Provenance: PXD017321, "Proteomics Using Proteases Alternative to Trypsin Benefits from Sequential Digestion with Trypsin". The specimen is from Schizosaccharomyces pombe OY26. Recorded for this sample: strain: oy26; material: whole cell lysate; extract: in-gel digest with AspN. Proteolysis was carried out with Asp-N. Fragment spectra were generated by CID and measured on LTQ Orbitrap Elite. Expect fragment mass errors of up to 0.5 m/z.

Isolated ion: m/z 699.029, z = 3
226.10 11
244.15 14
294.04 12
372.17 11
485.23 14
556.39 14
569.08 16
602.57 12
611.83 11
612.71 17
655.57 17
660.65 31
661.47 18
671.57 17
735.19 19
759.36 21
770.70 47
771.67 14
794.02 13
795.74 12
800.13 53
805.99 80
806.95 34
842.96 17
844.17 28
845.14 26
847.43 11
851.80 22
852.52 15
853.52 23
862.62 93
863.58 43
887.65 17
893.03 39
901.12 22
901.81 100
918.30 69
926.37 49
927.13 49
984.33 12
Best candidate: DKQLAAVFHTHGGPENVKF
Estimated confidence: 0.99
Molecular formula: C95H143N27O27; Bonds covered: 11 of 18; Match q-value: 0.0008; Taxon: Schizosaccharomyces pombe; Observed mass: 2094.065 Da; Specificity: one end was not made by the enzyme
What each peak is: b2-H2O 226.10 | b2 244.15 | y2 294.04 | b3 372.17 | b4 485.23 | b5 or b10^2 556.39 | y11^2 611.83 | y18^3 660.65 | y13^2 735.19 | y14^2 770.70 | y15^2 805.99 | b16-H2O^2 842.96 | y8 847.43 | b16^2 851.80 | y16-H2O^2 853.52 | y16^2 862.62 | b17^2 901.81 | y17^2 926.37 | y9 984.33